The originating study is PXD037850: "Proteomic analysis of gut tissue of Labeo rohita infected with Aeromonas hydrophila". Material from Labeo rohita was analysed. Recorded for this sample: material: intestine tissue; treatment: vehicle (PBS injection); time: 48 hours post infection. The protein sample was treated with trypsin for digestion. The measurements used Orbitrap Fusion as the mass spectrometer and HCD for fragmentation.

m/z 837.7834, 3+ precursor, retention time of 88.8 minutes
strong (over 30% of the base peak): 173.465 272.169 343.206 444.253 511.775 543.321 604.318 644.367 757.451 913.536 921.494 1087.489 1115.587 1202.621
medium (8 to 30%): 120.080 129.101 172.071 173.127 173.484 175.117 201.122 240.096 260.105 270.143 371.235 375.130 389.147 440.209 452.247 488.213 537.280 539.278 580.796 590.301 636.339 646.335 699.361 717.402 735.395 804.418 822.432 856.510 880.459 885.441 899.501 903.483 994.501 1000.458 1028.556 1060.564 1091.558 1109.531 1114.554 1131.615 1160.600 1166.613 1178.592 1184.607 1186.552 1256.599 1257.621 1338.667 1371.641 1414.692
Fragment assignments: 173.127 VT-CO internal, 175.117 y1, 201.122 VT internal, 270.143 TAP internal, 272.169 y2, 343.206 y3, 440.209 PAGVD internal, 444.253 y4, 539.278 b6, 543.321 y5, 636.339 b7, 644.367 y6, 735.395 b8, 757.451 y7, 804.418 b9-H2O, 822.432 b9, 856.510 y8, 880.459 y18-NH3 2+, 903.483 b10-H2O, 913.536 y9, 921.494 b10, 1028.556 y10, 1091.558 b12-H2O, 1115.587 y11, 1178.592 b13-H2O, 1184.607 y12-H2O, 1202.621 y12
Match: VPAGVDPVSVTSSLSSDGVLTVTAPR - very high
Calculated monoisotopic mass: 2510.3228 Da; Error: +2.2 ppm; Explained intensity: 54%; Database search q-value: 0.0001; Source protein: Alpha-crystallin B chain (H4Q32_002421, A0ABQ8MPU8); Location: 118-143; Protein's organism: Labeo rohita; Precursor neutral mass: 2510.328 Da; Residues the ladder does not order: V1-D6, T11-L14
Likely also present: GNMDFDNYIGC(cam)LVR, 2+, precursor 837.38. Ions: 172.071 b2, 604.318 y5, 717.402 y6, 994.501 y8, 1109.531 y9, 1256.599 y10